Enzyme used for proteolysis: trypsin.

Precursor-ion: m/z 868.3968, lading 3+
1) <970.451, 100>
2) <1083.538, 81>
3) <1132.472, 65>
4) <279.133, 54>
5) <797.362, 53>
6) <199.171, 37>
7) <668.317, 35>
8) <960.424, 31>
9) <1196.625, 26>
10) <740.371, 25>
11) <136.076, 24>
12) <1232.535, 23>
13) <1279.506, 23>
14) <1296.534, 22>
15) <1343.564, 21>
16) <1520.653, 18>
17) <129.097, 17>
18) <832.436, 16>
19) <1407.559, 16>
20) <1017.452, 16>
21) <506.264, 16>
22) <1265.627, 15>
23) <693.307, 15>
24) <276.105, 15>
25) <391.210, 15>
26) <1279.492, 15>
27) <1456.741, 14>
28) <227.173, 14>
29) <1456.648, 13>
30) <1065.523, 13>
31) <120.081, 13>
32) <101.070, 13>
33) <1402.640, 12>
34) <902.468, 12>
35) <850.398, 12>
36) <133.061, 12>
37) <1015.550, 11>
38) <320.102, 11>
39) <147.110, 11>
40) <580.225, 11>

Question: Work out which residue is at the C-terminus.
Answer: Residue: lysine (K).

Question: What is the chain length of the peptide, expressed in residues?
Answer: 22 residues in total.

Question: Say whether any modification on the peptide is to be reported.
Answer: Yes, the peptide carries oxidation on M1 and oxidation on M11.

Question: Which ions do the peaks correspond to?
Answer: y1 = 147.11 | y4 = 506.26 | y6 = 740.37 | y8 = 970.45 | y9 = 1083.54 | y10 = 1196.63 | b6 = 668.32 | b7 = 797.36 | b8 = 960.42 | b9 = 1017.45 | b10 = 1132.47 | b11 = 1279.51 | b12 = 1407.56 | b13 = 1520.65 | y9-H2O = 1065.52 | b12-CH4SO = 1343.56 | b13-CH4SO = 1456.65 | imm(Q) = 101.07 | imm(Y) = 136.08

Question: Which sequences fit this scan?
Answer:
1. M[+15.9949]VHNGIEYGDM[+15.9949]QLITEAYDIMK, 99%

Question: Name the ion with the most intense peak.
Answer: The ion y8 accounts for m/z 970.451: the last 8 residues (TEAYDIMK), charge 1+.